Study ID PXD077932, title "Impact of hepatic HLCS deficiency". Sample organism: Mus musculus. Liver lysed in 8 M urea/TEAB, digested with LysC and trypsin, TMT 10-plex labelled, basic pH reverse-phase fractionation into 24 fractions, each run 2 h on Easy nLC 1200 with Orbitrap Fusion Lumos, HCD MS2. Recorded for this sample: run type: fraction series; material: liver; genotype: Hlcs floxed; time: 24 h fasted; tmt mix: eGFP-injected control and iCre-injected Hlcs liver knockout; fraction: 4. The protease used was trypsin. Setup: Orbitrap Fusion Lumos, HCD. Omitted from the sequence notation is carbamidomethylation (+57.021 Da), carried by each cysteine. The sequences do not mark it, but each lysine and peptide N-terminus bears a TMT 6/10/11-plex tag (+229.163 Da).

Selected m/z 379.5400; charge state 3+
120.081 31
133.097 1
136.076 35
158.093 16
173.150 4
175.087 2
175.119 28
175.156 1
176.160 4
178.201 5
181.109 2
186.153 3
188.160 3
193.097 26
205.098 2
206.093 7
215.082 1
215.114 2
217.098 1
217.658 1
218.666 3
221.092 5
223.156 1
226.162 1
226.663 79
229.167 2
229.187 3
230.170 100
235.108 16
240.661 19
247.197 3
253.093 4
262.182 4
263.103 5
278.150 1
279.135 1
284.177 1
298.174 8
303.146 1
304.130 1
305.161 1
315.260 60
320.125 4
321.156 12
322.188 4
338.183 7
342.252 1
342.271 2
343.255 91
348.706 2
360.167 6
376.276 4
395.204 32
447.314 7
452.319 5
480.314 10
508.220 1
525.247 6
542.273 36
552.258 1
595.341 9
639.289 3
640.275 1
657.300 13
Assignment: LHDFGYR
Certainty: 0.99
Modifications: only the fixed ones; Chemical formula: C50[13C]4H78N13[15N]O13; Precursor mass error: +0.4 ppm; Backbone bonds with an ion: 6 of 6; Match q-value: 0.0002; Protein's organism: Mus musculus; Observed mass: 1135.598 Da; Stretches of unproven order: none
Peak identities: 175.119 y1, 338.183 y2, 395.204 y3, 542.273 y4, 657.300 y5, 343.255 b1, 480.314 b2, 240.661 b2(2+), 595.341 b3, 298.174 b3(2+), 158.093 y1-17, 321.156 y2-17, 525.247 y4-17, 639.289 y5-18, 640.275 y5-17, 315.260 a1, 452.319 a2, 193.097 internal GY-28, 205.098 internal FG, 221.092 internal GY, 235.108 internal DF-28, 253.093 internal HD, 263.103 internal DF, 320.125 internal DFG, 120.081 immonium F, 136.076 immonium Y, 230.170 tag ion